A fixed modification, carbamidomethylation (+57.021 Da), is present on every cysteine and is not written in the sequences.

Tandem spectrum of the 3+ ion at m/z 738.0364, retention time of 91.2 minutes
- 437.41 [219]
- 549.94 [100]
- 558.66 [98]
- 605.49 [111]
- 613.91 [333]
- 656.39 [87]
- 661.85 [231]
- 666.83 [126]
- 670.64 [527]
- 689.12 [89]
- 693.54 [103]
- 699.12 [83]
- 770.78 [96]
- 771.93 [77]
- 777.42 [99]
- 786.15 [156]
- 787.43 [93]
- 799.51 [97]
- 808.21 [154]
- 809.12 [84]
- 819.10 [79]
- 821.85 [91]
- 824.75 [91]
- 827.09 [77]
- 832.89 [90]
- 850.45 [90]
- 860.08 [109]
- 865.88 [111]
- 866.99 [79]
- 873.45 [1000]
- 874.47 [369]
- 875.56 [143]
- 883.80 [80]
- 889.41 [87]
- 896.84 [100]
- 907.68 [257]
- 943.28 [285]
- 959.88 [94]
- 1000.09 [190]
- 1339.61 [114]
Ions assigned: 689.12 is y6, 873.45 is y8, 437.41 is y8++, 786.15 is y14++, 850.45 is y15++, 907.68 is y16++, 943.28 is y17++, 666.83 is y18+++, 549.94 is b10++, 613.91 is b11++, 1339.61 is b12, 670.64 is b12++, 819.10 is b15++, 874.47 is y8 13C
Potential peptides:
1. DVLANEEGNRQIPSILSYHG (prob. 99%)
Elemental formula: C95H150N28O33 | Calculated monoisotopic mass: 2211.0920 Da | Mass error: -2.1 ppm | Bonds covered: 10 of 19 | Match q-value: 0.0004 | Stretches of unproven order: D1-V2, E7-R10, P13-S14, L16-G20

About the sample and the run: The sample was taken from Schizosaccharomyces pombe OY26. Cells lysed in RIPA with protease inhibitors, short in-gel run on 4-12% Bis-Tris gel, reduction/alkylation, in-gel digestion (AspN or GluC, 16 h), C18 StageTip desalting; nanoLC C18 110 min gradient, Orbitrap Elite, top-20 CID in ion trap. Peptides were produced with Asp-N as the protease. Fragment spectra were generated by CID and measured on LTQ Orbitrap Elite. The fragment scans are low resolution (about ±0.5 m/z).